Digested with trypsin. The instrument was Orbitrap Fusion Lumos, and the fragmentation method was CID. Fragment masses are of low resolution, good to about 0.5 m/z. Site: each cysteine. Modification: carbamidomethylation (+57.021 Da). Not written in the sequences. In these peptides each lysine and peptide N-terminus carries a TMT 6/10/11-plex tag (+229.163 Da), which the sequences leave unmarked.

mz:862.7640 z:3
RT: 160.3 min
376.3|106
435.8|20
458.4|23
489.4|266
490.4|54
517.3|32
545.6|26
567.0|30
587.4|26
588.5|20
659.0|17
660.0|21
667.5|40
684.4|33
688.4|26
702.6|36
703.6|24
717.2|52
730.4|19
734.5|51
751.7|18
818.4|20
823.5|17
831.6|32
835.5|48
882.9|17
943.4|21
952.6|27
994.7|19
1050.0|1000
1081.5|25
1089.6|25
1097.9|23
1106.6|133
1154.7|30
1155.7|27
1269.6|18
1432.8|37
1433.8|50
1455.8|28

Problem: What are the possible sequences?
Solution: MQQLNNMDEVCYENVLK - secure, 99%

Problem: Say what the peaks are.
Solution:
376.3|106 y_1
435.8|20 unassigned
458.4|23 unassigned
489.4|266 y_2
490.4|54 y_2 M+1
517.3|32 unassigned
545.6|26 unassigned
567.0|30 unassigned
587.4|26 unassigned
588.5|20 unassigned
659.0|17 unassigned
660.0|21 unassigned
667.5|40 b_9^2+
684.4|33 unassigned
688.4|26 unassigned
702.6|36 y_4
703.6|24 unassigned
717.2|52 b_10^2+
730.4|19 b_4
734.5|51 unassigned
751.7|18 unassigned
818.4|20 unassigned
823.5|17 unassigned
831.6|32 y_5
835.5|48 unassigned
882.9|17 unassigned
943.4|21 unassigned
952.6|27 unassigned
994.7|19 y_6
1050.0|1000 unassigned
1081.5|25 unassigned
1089.6|25 b_7
1097.9|23 unassigned
1106.6|133 unassigned
1154.7|30 y_7
1155.7|27 y_7 M+1
1269.6|18 unassigned
1432.8|37 b_10
1433.8|50 unassigned
1455.8|28 unassigned